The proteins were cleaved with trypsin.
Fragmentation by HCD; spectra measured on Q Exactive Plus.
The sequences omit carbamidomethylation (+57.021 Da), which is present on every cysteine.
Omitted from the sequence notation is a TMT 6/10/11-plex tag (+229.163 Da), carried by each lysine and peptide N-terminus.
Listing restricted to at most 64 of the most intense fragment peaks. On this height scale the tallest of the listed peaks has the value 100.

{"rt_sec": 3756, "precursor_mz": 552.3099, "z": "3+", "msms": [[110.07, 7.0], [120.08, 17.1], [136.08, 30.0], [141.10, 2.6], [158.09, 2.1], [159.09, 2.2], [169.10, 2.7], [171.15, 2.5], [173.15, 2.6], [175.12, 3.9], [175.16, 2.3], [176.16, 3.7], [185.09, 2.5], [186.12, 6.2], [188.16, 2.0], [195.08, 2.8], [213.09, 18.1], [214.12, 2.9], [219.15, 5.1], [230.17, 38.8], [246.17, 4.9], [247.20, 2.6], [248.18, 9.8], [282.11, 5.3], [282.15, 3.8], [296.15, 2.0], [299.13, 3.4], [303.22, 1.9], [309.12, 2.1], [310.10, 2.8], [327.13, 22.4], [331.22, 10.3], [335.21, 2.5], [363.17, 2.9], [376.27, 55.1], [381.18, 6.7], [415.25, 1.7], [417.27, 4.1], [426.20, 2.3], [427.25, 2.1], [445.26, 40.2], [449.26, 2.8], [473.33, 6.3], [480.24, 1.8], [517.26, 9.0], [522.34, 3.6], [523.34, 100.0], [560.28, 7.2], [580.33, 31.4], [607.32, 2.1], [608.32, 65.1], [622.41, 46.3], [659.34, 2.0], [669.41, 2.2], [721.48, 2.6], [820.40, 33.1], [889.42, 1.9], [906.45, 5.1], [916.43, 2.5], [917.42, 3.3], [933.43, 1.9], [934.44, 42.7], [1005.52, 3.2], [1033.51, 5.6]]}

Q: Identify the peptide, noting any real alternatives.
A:
- TNYPDNVVFK, 0.99

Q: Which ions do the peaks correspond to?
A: {"120.08": "imm(F)", "136.08": "imm(Y)", "185.09": "int(PD-CO)", "186.12": "int(NV-CO)", "213.09": "int(PD)", "214.12": "int(NV)", "230.17": "cleaved tag", "303.22": "a1", "327.13": "int(PDN)", "331.22": "b1", "376.27": "y1", "417.27": "a2", "426.20": "int(PDNV)", "427.25": "b2-H2O", "445.26": "b2", "523.34": "y2", "580.33": "a3", "608.32": "b3", "622.41": "y3", "721.48": "y4", "820.40": "b5", "906.45": "a6", "916.43": "b6-H2O", "917.42": "b6-NH3", "934.44": "b6", "1005.52": "a7", "1033.51": "b7"}

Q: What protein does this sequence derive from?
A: Pyruvate carboxylase, mitochondrial (Pc, Q05920), residues 652 to 661; the same sequence is also encoded elsewhere (other genes: 1).

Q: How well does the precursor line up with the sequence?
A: Theoretical m/z 552.3117; mass error -3.2 ppm.

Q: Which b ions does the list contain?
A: b1, b2, b3, b5, b6 and b7.